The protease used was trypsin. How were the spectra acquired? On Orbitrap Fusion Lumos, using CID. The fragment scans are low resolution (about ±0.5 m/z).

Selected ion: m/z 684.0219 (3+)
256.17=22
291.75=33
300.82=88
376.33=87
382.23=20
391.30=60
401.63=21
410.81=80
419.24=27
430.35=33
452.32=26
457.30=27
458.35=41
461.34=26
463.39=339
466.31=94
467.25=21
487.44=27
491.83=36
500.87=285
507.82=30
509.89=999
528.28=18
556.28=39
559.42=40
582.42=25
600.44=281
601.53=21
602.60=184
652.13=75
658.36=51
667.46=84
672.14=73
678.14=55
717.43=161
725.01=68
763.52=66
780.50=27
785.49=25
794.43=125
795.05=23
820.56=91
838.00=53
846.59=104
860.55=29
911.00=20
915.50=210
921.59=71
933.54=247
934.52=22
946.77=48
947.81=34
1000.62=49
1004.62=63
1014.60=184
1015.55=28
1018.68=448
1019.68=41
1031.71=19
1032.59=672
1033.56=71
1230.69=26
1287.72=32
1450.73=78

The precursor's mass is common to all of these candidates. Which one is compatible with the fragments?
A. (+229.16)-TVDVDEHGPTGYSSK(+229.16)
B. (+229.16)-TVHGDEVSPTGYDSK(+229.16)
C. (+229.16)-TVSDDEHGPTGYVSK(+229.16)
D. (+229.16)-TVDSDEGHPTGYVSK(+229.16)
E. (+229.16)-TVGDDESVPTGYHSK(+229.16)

The peptide is (+229.16)-TVGDDESVPTGYHSK(+229.16) (E).

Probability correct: 99%
Matched peaks:
300.82  y3^2+
376.33  y1
410.81  y5^2+
430.35  b2
458.35  b7-H2O^2+
461.34  y6^2+
463.39  y2
487.44  b3
500.87  y7-H2O^2+
507.82  b8-H2O^2+
509.89  y7^2+
559.42  y8^2+
582.42  y3-H2O
600.44  y3
601.53  y3 isotope
602.60  b4 or y9^2+
667.46  y10^2+
717.43  b5
725.01  y11^2+
763.52  y4
785.49  b13-H2O^2+
794.43  b13^2+
820.56  y5
838.00  b14^2+
846.59  b6
860.55  y14^2+
915.50  b7-H2O
921.59  y6
933.54  b7
934.52  b7 isotope
1000.62  y7-H2O
1014.60  b8-H2O
1015.55  b8-H2O isotope
1018.68  y7
1019.68  y7 isotope
1032.59  b8
1033.56  b8 isotope
1230.69  b10
1287.72  b11
1450.73  b12